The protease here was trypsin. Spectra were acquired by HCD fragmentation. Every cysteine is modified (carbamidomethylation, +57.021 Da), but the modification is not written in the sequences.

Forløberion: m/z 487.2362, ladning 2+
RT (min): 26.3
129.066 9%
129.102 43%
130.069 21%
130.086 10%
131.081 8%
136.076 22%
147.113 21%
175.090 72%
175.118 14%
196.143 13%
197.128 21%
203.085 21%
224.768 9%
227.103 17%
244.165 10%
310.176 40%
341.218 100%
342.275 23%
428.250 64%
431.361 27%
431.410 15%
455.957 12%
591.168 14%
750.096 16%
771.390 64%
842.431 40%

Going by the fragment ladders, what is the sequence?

For precursor m/z 487.2362 and charge 2+: neutral mass 972.458 Da.

Beginning at water plus a proton (19.018), read the y ions from the C-terminus:
y1 147.113: +128.095 = K
y2 244.165: +97.052 = P
y3 341.218: +97.053 = P
y4 428.250: +87.032 = S
y 771.390: +343.140 = residues left unassigned
y 842.431: +71.041 = A
Subtracting the last y ion from MH+: 131.03 = M

The steps fix MA[gap 343.140]SPPK, where a mass stands for residues that they leave open.

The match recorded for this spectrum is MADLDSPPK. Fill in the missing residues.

343.140 Da is DLD, whose residues add up to 343.138.
Its calculated mass is 972.459 Da, and the precursor gives 972.458.

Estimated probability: 99%
Assignments: 129.102 y1-H2O | 130.086 y1-NH3 | 147.113 y1 | 175.090 a2 | 203.085 b2 | 244.165 y2 | 341.218 y3 | 428.250 y4 | 771.390 y7 | 842.431 y8